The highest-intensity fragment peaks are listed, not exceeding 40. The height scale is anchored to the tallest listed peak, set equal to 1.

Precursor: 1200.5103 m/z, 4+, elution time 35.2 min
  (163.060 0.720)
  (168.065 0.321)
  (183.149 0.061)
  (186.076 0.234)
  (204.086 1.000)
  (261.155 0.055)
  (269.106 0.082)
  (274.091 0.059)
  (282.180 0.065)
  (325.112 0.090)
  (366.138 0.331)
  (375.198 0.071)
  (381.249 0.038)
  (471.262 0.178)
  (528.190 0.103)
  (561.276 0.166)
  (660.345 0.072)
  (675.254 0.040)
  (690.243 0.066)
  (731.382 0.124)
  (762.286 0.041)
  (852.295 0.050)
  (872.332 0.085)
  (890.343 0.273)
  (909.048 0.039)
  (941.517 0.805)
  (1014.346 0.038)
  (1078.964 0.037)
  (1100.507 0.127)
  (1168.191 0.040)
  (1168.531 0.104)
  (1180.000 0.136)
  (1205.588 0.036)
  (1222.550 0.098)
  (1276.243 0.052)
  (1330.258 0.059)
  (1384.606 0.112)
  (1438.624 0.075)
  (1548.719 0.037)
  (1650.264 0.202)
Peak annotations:
204.086,oxonium HexNAc
941.517,y9
366.138,oxonium HexHexNAc
168.065,oxonium HexNAc-2H2O
890.343,b7
186.076,oxonium HexNAc-H2O
1650.264,Y1^2+
471.262,y9^2+
561.276,y5
1100.507,Y1^3+
731.382,y7
1168.531,Y2^3+ 13C
528.190,oxonium Hex2HexNAc
872.332,b7-H2O
269.106,b2
660.345,y6
375.198,y4
282.180,int PIA
1330.258,Y5^3+
261.155,y3
1276.243,Y4^3+
762.286,b6
675.254,b5
1168.191,Y2^3+
381.249,int VPIA
1548.719,Y0^2+
Putative peptide: MHYDQSQPPYYNVTAM(ox)NVPIAVWNGGK with an N-glycan of about 1703 Da, composition not settled
Confidence in the match: highly likely

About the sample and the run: Digested with trypsin. Fragmentation = HCD.